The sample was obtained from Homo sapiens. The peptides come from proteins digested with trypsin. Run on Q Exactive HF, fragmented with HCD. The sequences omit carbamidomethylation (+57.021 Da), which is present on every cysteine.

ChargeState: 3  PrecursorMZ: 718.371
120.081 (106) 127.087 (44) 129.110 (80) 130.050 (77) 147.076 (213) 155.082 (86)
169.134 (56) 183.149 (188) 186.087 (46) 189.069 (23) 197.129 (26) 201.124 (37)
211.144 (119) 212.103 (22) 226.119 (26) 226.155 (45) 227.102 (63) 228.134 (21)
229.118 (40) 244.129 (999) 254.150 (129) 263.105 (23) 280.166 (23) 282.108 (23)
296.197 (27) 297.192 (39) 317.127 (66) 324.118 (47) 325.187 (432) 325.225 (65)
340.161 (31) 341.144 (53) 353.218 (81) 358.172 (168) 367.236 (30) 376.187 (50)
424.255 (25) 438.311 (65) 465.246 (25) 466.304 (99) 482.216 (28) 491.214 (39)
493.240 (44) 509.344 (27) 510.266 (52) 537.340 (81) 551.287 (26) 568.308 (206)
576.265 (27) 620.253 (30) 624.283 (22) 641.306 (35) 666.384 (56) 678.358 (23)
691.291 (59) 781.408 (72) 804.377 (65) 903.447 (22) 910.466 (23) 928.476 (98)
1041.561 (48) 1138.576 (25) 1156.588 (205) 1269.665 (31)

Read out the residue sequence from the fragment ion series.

Neutral mass 2152.091 Da (precursor m/z 718.371, 3+).

y series, read from the C-terminus, beginning at water plus a proton (19.018):
y1 147.076: +128.058 = Q
y2 244.129: +97.053 = P
y3 358.172: +114.043 = N
y5 568.308: +210.136 = maybe L/I + P; order not shown
MH+ minus the last y ion: 1584.79 = a gap, left open

The b series goes from the N-terminus, and its starting value is a proton (1.007):
b2 155.082: +154.075 = maybe G + P; order not shown
b3 254.150: +99.068 = V
b4 353.218: +99.068 = V
b5 466.304: +113.086 = L/I
b6 537.340: +71.036 = A
b7 666.384: +129.044 = E
b8 781.408: +115.024 = D
b9 928.476: +147.068 = F
b10 1041.561: +113.085 = L/I
b11 1156.588: +115.027 = D
b12 1269.665: +113.077 = L/I

Across the two ladders, b 1269.665 to the complement of y 568.308: 316.13 = maybe C(+57.02) + R; order not shown

These singly charged ions give only part of the sequence: [154.075]VVLAEDFLDL[316.13][210.136]NPQ. L = Leu or Ile.

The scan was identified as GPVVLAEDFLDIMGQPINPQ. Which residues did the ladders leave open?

Gap 154.075 -> GP (154.074)
Gap 316.13 -> MGQ (316.121)
Gap 210.136 -> PI (210.137)
The whole peptide comes to 2152.087 Da, against 2152.091 measured.

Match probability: 0.99
Fragment matches: {"immonium F": 120.081, "a2": 127.087, "y1-NH3": 130.050, "y1": 147.076, "b2": 155.082, "PV-CO internal": 169.134, "PI-CO internal": 183.149, "GQ internal": 186.087, "MG internal": 189.069, "PV internal": 197.129, "LD-CO internal": 201.124, "PI internal": 211.144, "NP internal": 212.103, "y2-H2O": 226.119, "a3": 226.155, "y2-NH3": 227.102, "IN internal": 228.134, "LD internal": 229.118, "y2": 244.129, "b3": 254.150, "DF internal": 263.105, "PVV internal": 296.197, "MGQ internal": 317.127, "PIN internal": 325.187, "a4": 325.225, "y3-H2O": 340.161, "y3-NH3": 341.144, "b4": 353.218, "y3": 358.172, "DFL internal": 376.187, "b5": 466.304, "DFLD internal": 491.214, "a6": 509.344, "b6": 537.340, "y5-NH3": 551.287, "y5": 568.308, "b7": 666.384, "b8": 781.408, "b9-H2O": 910.466, "b9": 928.476, "b10": 1041.561, "b11-H2O": 1138.576, "b11": 1156.588, "b12": 1269.665}